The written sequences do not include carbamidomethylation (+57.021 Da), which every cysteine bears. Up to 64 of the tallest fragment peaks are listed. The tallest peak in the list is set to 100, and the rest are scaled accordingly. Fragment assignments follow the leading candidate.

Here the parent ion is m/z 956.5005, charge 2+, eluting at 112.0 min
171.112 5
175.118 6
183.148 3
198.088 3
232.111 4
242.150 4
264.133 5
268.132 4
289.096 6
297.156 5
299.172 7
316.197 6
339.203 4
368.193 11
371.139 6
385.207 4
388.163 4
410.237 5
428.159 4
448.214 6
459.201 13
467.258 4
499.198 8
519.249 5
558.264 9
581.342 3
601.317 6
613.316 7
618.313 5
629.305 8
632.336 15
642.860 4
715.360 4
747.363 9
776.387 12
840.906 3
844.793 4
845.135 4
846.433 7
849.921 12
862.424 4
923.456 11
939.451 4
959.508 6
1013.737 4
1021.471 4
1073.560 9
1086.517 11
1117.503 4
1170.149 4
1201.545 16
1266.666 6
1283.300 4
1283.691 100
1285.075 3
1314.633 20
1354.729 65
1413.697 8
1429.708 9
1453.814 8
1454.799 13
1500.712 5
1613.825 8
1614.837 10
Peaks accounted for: b2 = 171.112, y1 = 175.118, internal-LQ = 242.150, internal-QC = 289.096, b3 = 299.172, internal-QCV = 388.163, y4 = 448.214, b4 = 459.201, y5 = 519.249, b5 = 558.264, b6 = 629.305, y6 = 632.336, y7 = 747.363, y8 = 846.433, y9 = 959.508, y10 = 1073.560, y12-NH3 = 1266.666, y12 = 1283.691, y13 = 1354.729, y14 = 1453.814, y15 = 1613.825, y15 M+1 = 1614.837
Plausible peptides:
#1 GLQCVAPLNLVDLAGSER, probability 99%
Formula: C81H138N24O27S | Calculated mass: 1910.9884 Da | Share of listed intensity explained: 54% | Bonds covered: 13 of 17 | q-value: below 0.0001 | Order not fixed by the main ion series: G1-L2, P7-L8, G15-E17

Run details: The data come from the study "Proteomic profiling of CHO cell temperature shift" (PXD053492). Source species: Cricetulus griseus. Conditions of this sample: strain: CHO-K1 (monoclonal antibody producing); material: cells; medium: SFM-II; treatment: 37 °C (no shift). Cleavage enzyme: trypsin. Mass spectrometer: Orbitrap Eclipse. Fragmentation method: HCD.